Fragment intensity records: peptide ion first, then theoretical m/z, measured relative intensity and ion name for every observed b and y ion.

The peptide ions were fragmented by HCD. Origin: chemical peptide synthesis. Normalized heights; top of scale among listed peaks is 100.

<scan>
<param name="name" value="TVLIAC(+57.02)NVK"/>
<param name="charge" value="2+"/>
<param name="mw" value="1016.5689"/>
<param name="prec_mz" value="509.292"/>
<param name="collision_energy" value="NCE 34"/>
<moz>817.46 591.29 201.12 704.38 520.25 314.21 147.11 360.22 246.18 916.53 352.69 427.29</moz>
<ab>100 84 81 57 25 18 13 12 4 3 1 1</ab>
<annotation>"y7" "y5" "b2" "y6" "y4" "b3" "y1" "y3" "y2" "y8" "y6(2+)" "b4"</annotation>
</scan>

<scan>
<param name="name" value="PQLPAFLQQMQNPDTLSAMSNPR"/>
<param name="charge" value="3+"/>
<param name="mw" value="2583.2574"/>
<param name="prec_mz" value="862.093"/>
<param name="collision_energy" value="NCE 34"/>
<moz>1188.57 762.36 226.12 654.36 339.20 1302.61 976.49 675.32 604.29 175.12 875.44 272.17 767.45 473.25 1091.52 507.29 1023.56 895.50 1430.67 1561.71 386.21</moz>
<ab>100 76 66 46 41 37 34 32 29 28 24 21 19 19 18 16 13 12 9 6 6</ab>
<annotation>"y11" "y7" "b2" "b6" "b3" "y12" "y9" "y6" "y5" "y1" "y8" "y2" "b7" "y4" "y10" "b5" "b9" "b8" "y13" "y14" "y3"</annotation>
</scan>

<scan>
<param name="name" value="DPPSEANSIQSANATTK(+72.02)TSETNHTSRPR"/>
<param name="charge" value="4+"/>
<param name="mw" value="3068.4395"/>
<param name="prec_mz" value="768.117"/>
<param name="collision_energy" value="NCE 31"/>
<moz>936.96 1080.03 844.42 798.33 1016.00 879.94 793.90 972.48 213.09 743.37 911.41 643.32 1039.47 711.29 310.14 526.21 272.17 597.25 1180.08 953.13 592.79 175.12 429.21 985.48 1136.57 758.05 529.60 1272.62 397.17 753.41 484.75 943.44 495.92 1237.10 515.30 616.35 933.43 308.68 968.50 1126.50 563.28 1285.62 549.28 1227.55 1586.79 852.39 1097.54 1197.54 1382.62 428.27</moz>
<ab>100 93 80 77 73 58 45 36 35 31 27 23 19 17 11 11 11 9 8 8 8 7 5 5 5 4 4 4 4 3 3 3 3 2 2 2 2 2 2 1 1 1 1 1 1 1 1 1 1 1</ab>
<annotation>"y16(2+)" "y19(2+)" "y14(2+)" "b8" "y18(2+)" "y15(2+)" "y13(2+)" "y17(2+)" "b2" "y12(2+)" "b9" "y11(2+)" "b10" "b7" "b3" "b5" "y2" "b6" "y21(2+)" "y26(3+)" "y10(2+)" "y1" "y11(3+)" "y27(3+)" "y20(2+)" "y20(3+)" "y13(3+)" "y23(2+)" "b4" "y6" "y8(2+)" "b18(2+)" "y12(3+)" "y22(2+)" "y4" "y5" "b26(3+)" "y5(2+)" "y8" "b11" "y14(3+)" "y11" "y9(2+)" "b23(2+)" "y13" "b24(3+)" "y9" "b12" "b14" "y3"</annotation>
</scan>

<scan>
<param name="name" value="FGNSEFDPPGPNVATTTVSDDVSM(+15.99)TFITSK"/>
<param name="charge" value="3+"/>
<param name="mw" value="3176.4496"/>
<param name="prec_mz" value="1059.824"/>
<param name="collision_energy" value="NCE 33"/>
<moz>335.19 797.31 1346.61 930.46 234.14 1259.58 1144.56 448.28 147.11 1029.53 1048.44 1191.08 1445.68 696.39 1429.64 535.21 595.34 319.14 682.28 406.17 1358.60 991.42 824.39 894.36 205.10</moz>
<ab>100 100 78 51 46 39 33 33 31 25 25 24 24 23 20 20 19 17 17 14 14 11 7 7 6</ab>
<annotation>"y3" "b7" "y12" "y8" "y2" "y11" "y10" "y4" "y1" "y9" "b10" "y23(2+)" "y13" "y6" "b14" "b5" "y5" "b3" "b6" "b4" "b13" "b9" "y15(2+)" "b8" "b2"</annotation>
</scan>

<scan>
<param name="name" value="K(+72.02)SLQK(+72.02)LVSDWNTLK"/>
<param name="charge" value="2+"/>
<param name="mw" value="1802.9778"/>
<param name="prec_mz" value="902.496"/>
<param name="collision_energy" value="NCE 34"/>
<moz>863.43 1075.58 962.49 401.24 288.16 1275.69 661.37 529.30 475.29 361.24 147.11 776.39 1403.75 260.20 729.41 1516.84 842.50 665.36 941.57</moz>
<ab>100 80 78 74 58 53 52 43 37 25 24 22 22 20 17 11 10 5 4</ab>
<annotation>"y7" "y9" "y8" "b3" "b2" "y10" "y5" "b4" "y4" "y3" "y1" "y6" "y11" "y2" "b5" "y12" "b6" "b10(2+)" "b7"</annotation>
</scan>

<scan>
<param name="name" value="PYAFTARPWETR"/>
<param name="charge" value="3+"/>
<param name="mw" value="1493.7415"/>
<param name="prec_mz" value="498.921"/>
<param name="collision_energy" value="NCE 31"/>
<moz>617.82 699.35 276.17 582.30 261.12 175.12 688.34 508.77 332.16 458.24 404.21 405.21 422.72 610.30 591.29 452.74 904.47 915.48 651.31 479.23 1016.53 344.67 1163.60 807.41 545.78 844.44 660.82 1090.55</moz>
<ab>100 81 37 24 21 16 9 7 6 3 2 2 1 1 1 1 1 1 1 1 1 1 1 1 1 1 1 1</ab>
<annotation>"y10(2+)" "y11(2+)" "y2" "y9(2+)" "b2" "y1" "y5" "y8(2+)" "b3" "y7(2+)" "b7(2+)" "y3" "y6(2+)" "b10(2+)" "y4" "b8(2+)" "b8" "y7" "b6" "b4" "y8" "y5(2+)" "y9" "b7" "b9(2+)" "y6" "b11(2+)" "b9"</annotation>
</scan>

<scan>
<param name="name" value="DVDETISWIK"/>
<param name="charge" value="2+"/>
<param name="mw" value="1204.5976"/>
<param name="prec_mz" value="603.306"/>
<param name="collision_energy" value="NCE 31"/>
<moz>991.51 215.10 533.31 747.44 147.11 330.13 646.39 260.20 876.48 446.28 560.22 673.30 760.34 545.79 946.42 1090.58</moz>
<ab>100 74 47 42 35 30 27 25 23 21 4 1 1 1 1 1</ab>
<annotation>"y8" "b2" "y4" "y6" "y1" "b3" "y5" "y2" "y7" "y3" "b5" "b6" "b7" "y9(2+)" "b8" "y9"</annotation>
</scan>

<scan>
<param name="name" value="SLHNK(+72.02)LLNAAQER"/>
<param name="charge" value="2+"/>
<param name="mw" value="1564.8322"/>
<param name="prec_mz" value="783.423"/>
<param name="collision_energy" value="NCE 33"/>
<moz>1228.66 683.37 914.51 801.42 1114.62 338.18 688.34 175.12 652.34 452.23 765.43 574.29 1365.72 503.26 432.22 878.51 1063.59 304.16 201.12 1134.63 992.55</moz>
<ab>100 85 63 62 59 49 40 29 28 28 17 15 14 11 8 5 5 4 4 3 3</ab>
<annotation>"y10" "y11(2+)" "y8" "y7" "y9" "b3" "y6" "y1" "b5" "b4" "b6" "y5" "y11" "y4" "y3" "b7" "b9" "y2" "b2" "b10" "b8"</annotation>
</scan>